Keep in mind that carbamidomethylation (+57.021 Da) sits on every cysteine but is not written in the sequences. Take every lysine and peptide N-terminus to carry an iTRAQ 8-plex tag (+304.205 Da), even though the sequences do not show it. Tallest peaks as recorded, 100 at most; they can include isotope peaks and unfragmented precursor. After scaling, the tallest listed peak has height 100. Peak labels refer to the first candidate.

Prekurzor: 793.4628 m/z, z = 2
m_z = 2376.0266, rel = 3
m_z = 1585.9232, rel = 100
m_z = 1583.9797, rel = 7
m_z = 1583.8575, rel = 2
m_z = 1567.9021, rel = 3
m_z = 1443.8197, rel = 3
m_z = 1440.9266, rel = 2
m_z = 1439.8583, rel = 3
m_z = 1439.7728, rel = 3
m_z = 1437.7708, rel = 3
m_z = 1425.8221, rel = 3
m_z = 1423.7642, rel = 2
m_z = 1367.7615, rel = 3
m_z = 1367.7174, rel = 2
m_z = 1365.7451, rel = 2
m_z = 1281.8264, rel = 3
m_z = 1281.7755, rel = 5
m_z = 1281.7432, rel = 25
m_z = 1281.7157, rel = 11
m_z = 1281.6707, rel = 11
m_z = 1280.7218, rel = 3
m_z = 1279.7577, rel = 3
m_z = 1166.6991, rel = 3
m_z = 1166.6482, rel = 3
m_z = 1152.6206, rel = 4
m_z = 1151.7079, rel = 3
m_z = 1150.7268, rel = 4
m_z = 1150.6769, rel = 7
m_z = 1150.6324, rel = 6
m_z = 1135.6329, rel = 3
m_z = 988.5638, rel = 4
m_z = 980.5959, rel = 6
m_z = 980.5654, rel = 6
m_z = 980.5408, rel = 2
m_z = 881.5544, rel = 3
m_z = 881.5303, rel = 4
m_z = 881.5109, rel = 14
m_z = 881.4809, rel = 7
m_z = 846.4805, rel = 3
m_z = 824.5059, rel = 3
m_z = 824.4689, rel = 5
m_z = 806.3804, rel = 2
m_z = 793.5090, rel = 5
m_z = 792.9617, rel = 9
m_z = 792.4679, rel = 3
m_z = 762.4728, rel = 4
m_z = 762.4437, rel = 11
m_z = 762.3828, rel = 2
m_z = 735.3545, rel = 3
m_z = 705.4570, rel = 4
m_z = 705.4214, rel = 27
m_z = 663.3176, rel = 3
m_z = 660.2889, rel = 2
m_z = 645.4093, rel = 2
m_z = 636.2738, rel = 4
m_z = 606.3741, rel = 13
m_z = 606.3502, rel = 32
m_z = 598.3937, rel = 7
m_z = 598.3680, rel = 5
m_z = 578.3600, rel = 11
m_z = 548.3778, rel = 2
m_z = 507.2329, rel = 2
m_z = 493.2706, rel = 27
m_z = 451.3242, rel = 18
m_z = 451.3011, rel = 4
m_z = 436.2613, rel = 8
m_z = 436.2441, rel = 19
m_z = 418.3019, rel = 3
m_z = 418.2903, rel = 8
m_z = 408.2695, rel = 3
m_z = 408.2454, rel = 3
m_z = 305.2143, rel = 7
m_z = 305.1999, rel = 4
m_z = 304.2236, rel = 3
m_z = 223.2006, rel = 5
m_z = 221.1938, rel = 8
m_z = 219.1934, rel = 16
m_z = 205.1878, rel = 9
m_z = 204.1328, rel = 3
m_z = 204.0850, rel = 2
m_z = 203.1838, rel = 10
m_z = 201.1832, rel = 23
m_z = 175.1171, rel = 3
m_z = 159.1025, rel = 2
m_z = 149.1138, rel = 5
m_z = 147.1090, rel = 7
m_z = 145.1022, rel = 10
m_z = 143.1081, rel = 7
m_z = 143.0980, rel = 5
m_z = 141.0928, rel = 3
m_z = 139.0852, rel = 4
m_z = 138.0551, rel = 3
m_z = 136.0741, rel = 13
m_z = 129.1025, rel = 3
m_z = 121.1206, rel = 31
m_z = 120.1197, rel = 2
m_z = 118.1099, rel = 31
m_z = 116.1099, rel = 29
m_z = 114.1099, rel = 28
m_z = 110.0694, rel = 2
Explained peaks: tag reporter 114.1099; tag reporter 116.1099; tag reporter 118.1099; tag reporter 120.1197; tag reporter 121.1206; b1 436.2613; y1 451.3242; b2 493.2706; a3 578.3600; y2 598.3937; b3 606.3502; b4 705.4214; b5 762.4437; y4 824.4689; y5 881.5109; y6 980.5654; b8 1135.6329; y8 1150.6769; parent 1585.9232
Best candidate: MGIVGPEFK, probability 99%
Mass error: -3.1 ppm; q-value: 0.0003; From protein: Plectin (PYGM, A0ABI7VTX6); Location: 4379-4387; Protein's organism: Felis catus; Measured neutral mass: 1584.911 Da

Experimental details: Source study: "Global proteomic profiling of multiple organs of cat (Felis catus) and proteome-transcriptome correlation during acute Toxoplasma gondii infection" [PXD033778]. The material is from Felis catus. Experimental condition: time: 7 days post-infection. Protease for the digest: trypsin. Measurements were performed with TripleTOF 5600 as the instrument.